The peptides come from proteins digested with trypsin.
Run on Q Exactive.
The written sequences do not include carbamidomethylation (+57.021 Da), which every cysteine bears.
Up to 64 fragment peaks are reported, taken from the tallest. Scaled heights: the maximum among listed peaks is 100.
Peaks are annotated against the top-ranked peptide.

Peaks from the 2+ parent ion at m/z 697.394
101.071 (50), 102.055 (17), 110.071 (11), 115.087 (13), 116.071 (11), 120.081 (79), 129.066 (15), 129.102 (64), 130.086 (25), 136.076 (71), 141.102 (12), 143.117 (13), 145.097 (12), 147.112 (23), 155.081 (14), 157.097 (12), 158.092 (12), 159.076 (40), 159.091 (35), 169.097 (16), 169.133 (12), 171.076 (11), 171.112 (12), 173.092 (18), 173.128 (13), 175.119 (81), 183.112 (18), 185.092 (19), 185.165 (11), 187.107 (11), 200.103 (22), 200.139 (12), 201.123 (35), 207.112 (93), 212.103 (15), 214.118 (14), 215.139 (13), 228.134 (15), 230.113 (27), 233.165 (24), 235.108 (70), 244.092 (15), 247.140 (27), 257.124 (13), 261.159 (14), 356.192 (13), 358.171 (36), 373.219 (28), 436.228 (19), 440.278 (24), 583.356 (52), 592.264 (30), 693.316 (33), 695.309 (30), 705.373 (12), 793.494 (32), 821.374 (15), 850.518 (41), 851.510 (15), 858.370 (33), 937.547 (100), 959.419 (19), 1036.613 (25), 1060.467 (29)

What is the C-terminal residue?
Arginine, R.

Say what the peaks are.
  101.071 immonium Q
  158.092 y1-NH3
  159.076 b2
  175.119 y1
  212.103 b3-H2O
  230.113 b3
  257.124 internal GAQ
  356.192 y3-NH3
  358.171 b4
  373.219 y3
  583.356 y5
  793.494 y7
  850.518 y8
  937.547 y9
  1036.613 y10

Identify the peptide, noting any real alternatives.
TGAQVSGPIPLPTR
ID confidence: almost certain

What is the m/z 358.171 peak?
m/z 358.171 is due to b4, that is, the first 4 residues (TGAQ), charge 1+.

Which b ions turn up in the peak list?
b2, b3 and b4.

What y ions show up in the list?
y1, y3, y5, y7, y8, y9 and y10.

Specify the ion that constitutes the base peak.
The signal at m/z 937.547 is annotated y9: the last 9 residues (SGPIPLPTR), charge 1+.